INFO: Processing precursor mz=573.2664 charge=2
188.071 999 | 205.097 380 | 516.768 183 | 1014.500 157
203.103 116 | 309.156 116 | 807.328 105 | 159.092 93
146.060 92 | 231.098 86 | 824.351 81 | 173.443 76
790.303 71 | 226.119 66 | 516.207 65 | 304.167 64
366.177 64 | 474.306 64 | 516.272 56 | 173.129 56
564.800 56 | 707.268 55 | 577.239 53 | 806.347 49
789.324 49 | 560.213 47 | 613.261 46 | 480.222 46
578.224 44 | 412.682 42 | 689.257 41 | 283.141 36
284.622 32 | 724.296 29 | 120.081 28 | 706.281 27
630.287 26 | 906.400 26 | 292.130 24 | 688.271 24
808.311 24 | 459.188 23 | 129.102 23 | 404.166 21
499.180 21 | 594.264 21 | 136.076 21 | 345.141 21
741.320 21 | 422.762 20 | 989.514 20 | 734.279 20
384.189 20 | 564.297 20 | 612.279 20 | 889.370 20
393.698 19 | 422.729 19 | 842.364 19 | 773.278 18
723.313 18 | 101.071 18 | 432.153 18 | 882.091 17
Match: TENNGPQTVW
Posterior probability: 99%
Next best: n/a
Theoretical neutral mass: 1144.5149 Da; Mass error: +2.9 ppm; Matched intensity: 27%; Protein match: Ankyrin repeat domain-containing protein 17 (ANKRD17, O75179); Location: 2577-2586; Precursor neutral mass: 1144.518 Da; Stretches of unproven order: T1-E2
What each peak is: y1+ +W at 205.097, y2+ +V at 304.167, b2+ +TE at 231.098, b3+ +N at 345.141, b4+ +N at 459.188, b5+ +G at 516.207, b6+ +P at 613.261, b7+ +Q at 741.320, b8+ +T at 842.364, b5-NH3+ at 499.180, b7-H2O+ at 723.313, b7-NH3+ at 724.296, b8-H2O+ at 824.351, a2+ at 203.103, int GPQ at 283.141, int GPQT at 384.189, Q immonium at 101.071, W immonium at 159.092

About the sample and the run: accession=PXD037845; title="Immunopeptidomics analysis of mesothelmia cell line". The sample material stems from Homo sapiens. The peptides were not produced by a protease digestion step. Data were collected on Orbitrap Fusion.